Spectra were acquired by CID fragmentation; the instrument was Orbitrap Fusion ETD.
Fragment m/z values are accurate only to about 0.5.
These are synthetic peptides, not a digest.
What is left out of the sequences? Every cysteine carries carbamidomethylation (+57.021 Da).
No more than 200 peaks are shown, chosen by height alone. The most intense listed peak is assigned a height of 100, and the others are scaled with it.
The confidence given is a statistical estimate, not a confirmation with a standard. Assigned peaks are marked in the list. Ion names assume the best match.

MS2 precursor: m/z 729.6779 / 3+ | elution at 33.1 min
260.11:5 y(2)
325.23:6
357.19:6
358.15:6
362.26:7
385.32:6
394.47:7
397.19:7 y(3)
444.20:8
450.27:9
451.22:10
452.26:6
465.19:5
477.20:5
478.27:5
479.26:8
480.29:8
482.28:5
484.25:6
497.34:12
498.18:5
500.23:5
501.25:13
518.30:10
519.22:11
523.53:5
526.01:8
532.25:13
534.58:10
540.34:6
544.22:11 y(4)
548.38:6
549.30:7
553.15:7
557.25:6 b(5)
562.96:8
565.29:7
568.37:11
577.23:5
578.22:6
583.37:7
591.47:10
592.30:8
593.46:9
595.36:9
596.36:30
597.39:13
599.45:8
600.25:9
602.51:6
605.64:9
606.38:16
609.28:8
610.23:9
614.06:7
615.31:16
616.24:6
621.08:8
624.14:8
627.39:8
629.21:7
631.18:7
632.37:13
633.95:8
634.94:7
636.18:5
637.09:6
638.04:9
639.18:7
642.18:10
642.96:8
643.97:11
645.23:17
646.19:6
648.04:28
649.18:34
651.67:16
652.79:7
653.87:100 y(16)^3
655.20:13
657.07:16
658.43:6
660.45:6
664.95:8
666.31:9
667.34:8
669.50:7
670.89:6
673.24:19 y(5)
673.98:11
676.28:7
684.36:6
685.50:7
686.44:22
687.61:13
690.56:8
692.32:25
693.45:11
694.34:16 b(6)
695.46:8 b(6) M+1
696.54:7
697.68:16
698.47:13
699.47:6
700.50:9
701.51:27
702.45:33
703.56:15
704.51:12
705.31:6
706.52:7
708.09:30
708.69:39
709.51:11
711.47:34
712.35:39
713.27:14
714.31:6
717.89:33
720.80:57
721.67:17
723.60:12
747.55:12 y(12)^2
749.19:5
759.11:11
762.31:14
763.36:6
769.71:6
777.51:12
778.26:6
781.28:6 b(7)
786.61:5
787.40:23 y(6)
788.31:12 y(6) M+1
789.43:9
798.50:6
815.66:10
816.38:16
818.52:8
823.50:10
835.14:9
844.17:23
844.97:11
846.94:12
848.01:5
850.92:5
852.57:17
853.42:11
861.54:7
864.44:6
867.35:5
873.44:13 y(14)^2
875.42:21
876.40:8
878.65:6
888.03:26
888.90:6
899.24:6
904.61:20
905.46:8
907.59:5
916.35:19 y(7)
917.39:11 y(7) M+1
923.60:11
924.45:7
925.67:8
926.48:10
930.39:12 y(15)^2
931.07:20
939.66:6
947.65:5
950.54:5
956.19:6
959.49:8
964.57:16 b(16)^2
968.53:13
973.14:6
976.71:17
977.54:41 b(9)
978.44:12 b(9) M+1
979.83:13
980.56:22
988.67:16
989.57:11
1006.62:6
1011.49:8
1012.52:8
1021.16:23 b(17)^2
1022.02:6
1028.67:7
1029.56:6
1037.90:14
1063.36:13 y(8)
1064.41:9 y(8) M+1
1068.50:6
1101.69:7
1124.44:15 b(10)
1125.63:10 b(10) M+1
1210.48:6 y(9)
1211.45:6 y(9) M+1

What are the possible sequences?
IDVNDHSPVFFENEM(+15.99)HLK
Confidence in the match: 99%

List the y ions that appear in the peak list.
y2, y3, y4, y5, y6, y7, y8, y9, y12, y14, y15 and y16.

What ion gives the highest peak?
Ion y(16)^3 is the peak at m/z 653.87: the last 16 residues (VNDHSPVFFENEMHLK), charge 3+.

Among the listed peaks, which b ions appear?
b5, b6, b7, b9, b10, b16 and b17.